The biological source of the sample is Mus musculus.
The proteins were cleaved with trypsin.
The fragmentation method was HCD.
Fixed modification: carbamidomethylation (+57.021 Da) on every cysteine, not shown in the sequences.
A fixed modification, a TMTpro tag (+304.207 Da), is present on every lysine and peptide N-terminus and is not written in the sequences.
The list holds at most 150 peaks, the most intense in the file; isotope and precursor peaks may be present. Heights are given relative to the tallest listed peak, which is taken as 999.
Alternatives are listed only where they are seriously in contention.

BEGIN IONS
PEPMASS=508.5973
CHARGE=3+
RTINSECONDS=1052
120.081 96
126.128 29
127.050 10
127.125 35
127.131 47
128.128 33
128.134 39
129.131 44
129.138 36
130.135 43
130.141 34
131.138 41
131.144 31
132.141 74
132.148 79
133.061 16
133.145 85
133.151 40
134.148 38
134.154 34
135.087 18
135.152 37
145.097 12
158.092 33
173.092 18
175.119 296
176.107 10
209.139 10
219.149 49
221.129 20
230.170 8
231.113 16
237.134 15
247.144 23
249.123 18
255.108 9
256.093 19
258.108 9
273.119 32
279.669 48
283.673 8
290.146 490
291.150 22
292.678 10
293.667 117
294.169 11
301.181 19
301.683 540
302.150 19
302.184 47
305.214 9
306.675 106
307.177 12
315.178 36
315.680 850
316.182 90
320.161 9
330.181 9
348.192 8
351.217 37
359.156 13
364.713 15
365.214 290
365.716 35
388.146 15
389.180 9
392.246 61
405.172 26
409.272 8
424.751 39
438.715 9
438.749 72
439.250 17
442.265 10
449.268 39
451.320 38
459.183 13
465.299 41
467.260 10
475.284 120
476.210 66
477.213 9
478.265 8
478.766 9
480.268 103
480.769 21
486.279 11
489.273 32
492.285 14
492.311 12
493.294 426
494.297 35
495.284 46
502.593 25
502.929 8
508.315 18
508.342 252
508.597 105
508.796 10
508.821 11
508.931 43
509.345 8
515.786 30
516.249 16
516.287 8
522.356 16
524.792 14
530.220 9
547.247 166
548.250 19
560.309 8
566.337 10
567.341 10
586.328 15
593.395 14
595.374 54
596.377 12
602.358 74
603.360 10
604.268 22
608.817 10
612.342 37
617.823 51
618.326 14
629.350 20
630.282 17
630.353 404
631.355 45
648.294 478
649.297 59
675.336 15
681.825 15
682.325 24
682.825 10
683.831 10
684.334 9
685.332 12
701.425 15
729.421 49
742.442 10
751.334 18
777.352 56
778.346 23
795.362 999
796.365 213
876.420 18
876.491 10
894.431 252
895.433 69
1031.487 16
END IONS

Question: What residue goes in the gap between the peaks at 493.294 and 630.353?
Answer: gap=137.059; residue=histidine (H); residue mass=137.059

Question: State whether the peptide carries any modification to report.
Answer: No modification to report.

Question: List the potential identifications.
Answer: STHVFTAADDR - 0.99

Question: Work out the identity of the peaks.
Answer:
mz,ion
120.081,Imm-F
126.128,reporter ion
127.125,reporter ion
127.131,reporter ion
128.128,reporter ion
128.134,reporter ion
129.131,reporter ion
129.138,reporter ion
130.135,reporter ion
130.141,reporter ion
131.138,reporter ion
131.144,reporter ion
132.141,reporter ion
132.148,reporter ion
133.145,reporter ion
133.151,reporter ion
134.148,reporter ion
134.154,reporter ion
135.152,reporter ion
145.097,int TA-CO
158.092,y1-NH3
173.092,int TA
175.119,y1
209.139,int HV-CO
219.149,int VF-CO
221.129,int FT-CO
231.113,int FT-H2O
237.134,int HV
247.144,int VF
249.123,int FT
258.108,int AAD
273.119,y2-NH3
290.146,y2
291.150,y2 M+1
302.150,int FTA-H2O
305.214,intact tag
306.675,b3-H2O^2
307.177,b3-H2O^2 M+1
315.680,b3^2
316.182,b3^2 M+1
320.161,int FTA
330.181,int VFT-H2O
348.192,int VFT
359.156,int TAAD
365.214,b4^2
365.716,b4^2 M+1
388.146,y3-NH3
389.180,y7-H2O^2
392.246,b1
405.172,y3
438.715,y8-H2O^2
438.749,b5^2
439.250,b5^2 M+1
459.183,y4-NH3
465.299,a2
475.284,b2-H2O
476.210,y4
477.213,y4 M+1
480.268,b6-H2O^2
480.769,b6-H2O^2 M+1
489.273,b6^2
493.294,b2
494.297,b2 M+1
502.593,p-H2O^3
502.929,p-H2O^3 M+1
508.597,p^3
508.931,p^3 M+1
515.786,b7-H2O^2
516.249,y9^2
516.287,b7-H2O^2 M+1
524.792,b7^2
530.220,y5-NH3
547.247,y5
548.250,y5 M+1
560.309,b8^2
602.358,a3
603.360,a3 M+1
608.817,b9-H2O^2
612.342,b3-H2O
617.823,b9^2
618.326,b9^2 M+1
630.282,y6-H2O
630.353,b3
631.355,b3 M+1
648.294,y6
649.297,y6 M+1
675.336,b10^2
701.425,a4
729.421,b4
777.352,y7-H2O
795.362,y7
796.365,y7 M+1
876.420,y8-H2O
876.491,b5
894.431,y8
895.433,y8 M+1
1031.487,y9

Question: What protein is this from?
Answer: Kinesin-like protein KIF21A (Kif21a, Q9QXL2), residues 1634 to 1644.